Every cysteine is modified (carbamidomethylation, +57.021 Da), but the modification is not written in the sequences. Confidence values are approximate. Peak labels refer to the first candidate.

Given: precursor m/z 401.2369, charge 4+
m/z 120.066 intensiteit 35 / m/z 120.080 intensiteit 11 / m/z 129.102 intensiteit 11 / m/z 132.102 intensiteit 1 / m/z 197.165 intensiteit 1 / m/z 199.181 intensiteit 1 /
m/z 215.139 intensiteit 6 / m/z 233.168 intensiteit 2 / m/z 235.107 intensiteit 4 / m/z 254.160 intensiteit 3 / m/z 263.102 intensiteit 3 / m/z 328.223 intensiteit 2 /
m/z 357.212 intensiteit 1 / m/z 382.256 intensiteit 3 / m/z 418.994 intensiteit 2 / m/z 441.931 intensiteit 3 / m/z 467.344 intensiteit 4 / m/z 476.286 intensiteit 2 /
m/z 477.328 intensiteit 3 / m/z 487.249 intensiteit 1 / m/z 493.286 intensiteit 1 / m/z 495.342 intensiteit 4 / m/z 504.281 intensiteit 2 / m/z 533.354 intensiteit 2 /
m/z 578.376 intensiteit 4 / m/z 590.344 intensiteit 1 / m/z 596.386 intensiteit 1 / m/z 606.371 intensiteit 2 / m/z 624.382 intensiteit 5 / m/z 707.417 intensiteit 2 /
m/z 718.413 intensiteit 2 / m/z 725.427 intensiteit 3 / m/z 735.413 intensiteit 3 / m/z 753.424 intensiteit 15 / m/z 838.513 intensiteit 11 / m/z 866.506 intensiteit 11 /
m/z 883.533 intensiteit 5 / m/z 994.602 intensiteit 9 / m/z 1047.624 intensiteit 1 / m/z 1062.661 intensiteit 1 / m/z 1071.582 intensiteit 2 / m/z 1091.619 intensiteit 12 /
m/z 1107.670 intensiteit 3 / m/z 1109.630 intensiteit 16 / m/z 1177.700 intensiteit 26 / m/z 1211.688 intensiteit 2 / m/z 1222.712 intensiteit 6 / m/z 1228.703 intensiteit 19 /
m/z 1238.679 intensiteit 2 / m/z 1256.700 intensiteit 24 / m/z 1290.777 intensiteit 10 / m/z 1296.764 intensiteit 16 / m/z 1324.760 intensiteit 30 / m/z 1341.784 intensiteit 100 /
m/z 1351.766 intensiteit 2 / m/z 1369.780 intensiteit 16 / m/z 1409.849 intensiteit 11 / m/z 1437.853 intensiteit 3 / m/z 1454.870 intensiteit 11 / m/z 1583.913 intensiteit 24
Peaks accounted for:
- 120.066: y1
- 254.160: b2
- 382.256: b3
- 495.342: b4
- 624.382: b5
- 753.424: b6
- 866.506: b7
- 994.602: b8
- 1109.630: b9
- 1256.700: b10
- 1369.780: b11
- 215.139: y2-H2O
- 328.223: y3-H2O
- 718.413: y6-H2O
- 477.328: b4-H2O
- 606.371: b5-H2O
- 735.413: b6-H2O
- 1091.619: b9-H2O
- 1238.679: b10-H2O
- 1351.766: b11-H2O
- 467.344: a4
- 596.386: a5
- 725.427: a6
- 838.513: a7
- 1228.703: a10
- 1341.784: a11
- 357.212: internal IKD
- 504.281: internal IKDF
- 120.080: imm(F)
Interpretation: PRKIEEIKDFLLT
ID confidence: almost certain, 98%
PTMs: none; Calculated monoisotopic mass: 1600.9188 Da; Mass error: -0.2 ppm; Share of listed intensity explained: 63%; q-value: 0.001; Source protein: Large ribosomal subunit protein eL38 (Rpl38, Q9JJI8); Location: 2-14; Species: Mus musculus

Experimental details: Taxon: Mus musculus. No protease digestion was performed before the peptides were measured. Data acquired on Q Exactive.